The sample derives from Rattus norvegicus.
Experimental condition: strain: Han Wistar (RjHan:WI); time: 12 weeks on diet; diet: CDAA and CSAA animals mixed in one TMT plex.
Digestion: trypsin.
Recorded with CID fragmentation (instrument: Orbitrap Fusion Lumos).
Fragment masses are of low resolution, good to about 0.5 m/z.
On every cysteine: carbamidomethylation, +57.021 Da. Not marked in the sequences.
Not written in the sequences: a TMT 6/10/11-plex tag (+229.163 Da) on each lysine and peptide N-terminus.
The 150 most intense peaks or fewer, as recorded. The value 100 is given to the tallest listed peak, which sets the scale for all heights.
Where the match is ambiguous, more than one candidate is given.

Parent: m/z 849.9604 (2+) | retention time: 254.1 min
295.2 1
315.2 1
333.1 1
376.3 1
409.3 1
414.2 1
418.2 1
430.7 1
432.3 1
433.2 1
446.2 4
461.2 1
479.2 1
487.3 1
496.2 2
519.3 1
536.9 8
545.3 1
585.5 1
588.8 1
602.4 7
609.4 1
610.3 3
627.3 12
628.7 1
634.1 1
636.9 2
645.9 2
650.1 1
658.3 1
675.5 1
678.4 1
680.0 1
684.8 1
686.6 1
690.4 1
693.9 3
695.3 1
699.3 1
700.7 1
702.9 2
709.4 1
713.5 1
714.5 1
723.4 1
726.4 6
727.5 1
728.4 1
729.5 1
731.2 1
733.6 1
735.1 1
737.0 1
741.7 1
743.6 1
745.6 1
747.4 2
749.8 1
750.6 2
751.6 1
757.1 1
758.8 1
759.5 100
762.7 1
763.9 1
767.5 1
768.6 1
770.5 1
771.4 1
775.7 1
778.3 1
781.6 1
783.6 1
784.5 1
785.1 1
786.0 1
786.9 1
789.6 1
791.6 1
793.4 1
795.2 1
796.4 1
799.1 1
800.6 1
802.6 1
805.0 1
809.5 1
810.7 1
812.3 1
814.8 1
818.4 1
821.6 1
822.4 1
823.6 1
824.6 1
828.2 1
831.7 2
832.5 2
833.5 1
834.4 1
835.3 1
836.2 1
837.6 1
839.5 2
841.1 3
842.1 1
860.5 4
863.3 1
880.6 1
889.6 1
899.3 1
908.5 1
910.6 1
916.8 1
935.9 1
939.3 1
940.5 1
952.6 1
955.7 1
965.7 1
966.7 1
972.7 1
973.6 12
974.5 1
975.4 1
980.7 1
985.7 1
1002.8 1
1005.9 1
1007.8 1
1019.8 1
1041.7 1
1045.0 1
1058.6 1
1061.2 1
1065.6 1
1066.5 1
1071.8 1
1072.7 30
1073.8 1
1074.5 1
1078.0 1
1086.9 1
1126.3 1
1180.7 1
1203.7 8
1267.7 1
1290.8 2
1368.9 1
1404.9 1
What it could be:
1) TTSDLLLVMSNLY (very strong)
Modified residues: only the fixed ones
Monoisotopic mass: 1697.9113 Da
Precursor mass error: -3.0 ppm
Bond coverage: 4 of 12
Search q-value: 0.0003
Protein: UTP--glucose-1-phosphate uridylyltransferase (Ugp2, A0A9K3Y8H8)
Taxon: Rattus norvegicus
Observed mass: 1697.906 Da
Specificity: one end was not made by the enzyme
Fragment ions:
m/z 610.3: y5-NH3
m/z 627.3: y5
m/z 726.4: y6
m/z 727.5: y6 isotope
m/z 839.5: y7
m/z 841.1: parent-H2O++
m/z 860.5: b6
m/z 973.6: b7
m/z 974.5: b7 isotope
m/z 1072.7: b8
m/z 1073.8: b8 isotope
m/z 1203.7: b9